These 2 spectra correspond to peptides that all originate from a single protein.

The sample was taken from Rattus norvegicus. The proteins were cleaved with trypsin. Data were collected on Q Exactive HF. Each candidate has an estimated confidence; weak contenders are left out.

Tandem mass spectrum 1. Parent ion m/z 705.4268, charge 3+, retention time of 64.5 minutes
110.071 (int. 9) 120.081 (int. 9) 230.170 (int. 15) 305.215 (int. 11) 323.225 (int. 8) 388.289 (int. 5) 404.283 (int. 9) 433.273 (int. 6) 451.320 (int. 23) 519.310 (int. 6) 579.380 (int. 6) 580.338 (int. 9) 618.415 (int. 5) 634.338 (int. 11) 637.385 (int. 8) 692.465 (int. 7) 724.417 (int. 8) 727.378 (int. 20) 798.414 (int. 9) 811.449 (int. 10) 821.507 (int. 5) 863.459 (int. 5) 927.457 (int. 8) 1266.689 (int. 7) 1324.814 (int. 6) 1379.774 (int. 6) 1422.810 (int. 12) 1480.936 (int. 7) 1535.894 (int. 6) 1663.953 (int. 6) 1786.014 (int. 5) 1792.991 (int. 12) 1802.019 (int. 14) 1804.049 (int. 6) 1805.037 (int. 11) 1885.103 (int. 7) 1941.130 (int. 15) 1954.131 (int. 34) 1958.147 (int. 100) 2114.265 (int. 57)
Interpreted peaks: y(1) 451.320, y(2) 579.380, y(3) 692.465, y(4) 821.507, y(7) 1480.936, b(1) 404.283, b(2) 519.310, b(3) 634.338, b(7) 1422.810, b(8) 1535.894, b(9) 1663.953, parent 2114.265, cleaved tag 305.215
Candidate sequences: {"[TMTpro]-VDDLNK[TMTpro]EIQK[TMTpro]": "99%"}

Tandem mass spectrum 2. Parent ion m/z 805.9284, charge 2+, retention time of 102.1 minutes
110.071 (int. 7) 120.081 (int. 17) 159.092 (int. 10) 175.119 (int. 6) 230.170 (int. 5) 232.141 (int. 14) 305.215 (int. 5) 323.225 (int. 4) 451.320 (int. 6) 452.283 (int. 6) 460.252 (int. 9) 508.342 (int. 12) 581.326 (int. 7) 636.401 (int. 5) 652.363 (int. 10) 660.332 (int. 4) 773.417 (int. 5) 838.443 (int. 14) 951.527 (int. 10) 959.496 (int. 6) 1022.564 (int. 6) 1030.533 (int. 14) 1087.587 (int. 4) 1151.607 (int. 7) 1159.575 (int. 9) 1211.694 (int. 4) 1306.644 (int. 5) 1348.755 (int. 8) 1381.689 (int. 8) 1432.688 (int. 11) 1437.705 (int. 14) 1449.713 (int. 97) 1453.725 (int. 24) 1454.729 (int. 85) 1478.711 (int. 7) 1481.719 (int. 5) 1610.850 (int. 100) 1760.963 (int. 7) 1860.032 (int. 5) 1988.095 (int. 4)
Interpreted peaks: y(1) 175.119, y(2) 232.141, y(4) 460.252, y(6) 660.332, y(7) 773.417, y(8) 959.496, y(9) 1030.533, y(10) 1159.575, b(1) 452.283, b(2) 581.326, b(3) 652.363, b(4) 838.443, b(5) 951.527, b(6) 1022.564, b(7) 1151.607, parent 1610.850, imm(F) 120.081, imm(W) 159.092, cleaved tag 305.215
Candidate sequences: {"[TMTpro]-FEAWLAEVEGR": "99%"}

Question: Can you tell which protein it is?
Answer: Formin-binding protein 1 (Fnbp1, Q8R511).

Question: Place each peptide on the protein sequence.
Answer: VDDLNKEIQK (417-426), FEAWLAEVEGR (474-484).

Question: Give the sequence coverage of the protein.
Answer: Coverage = 21/616 residues = 3%.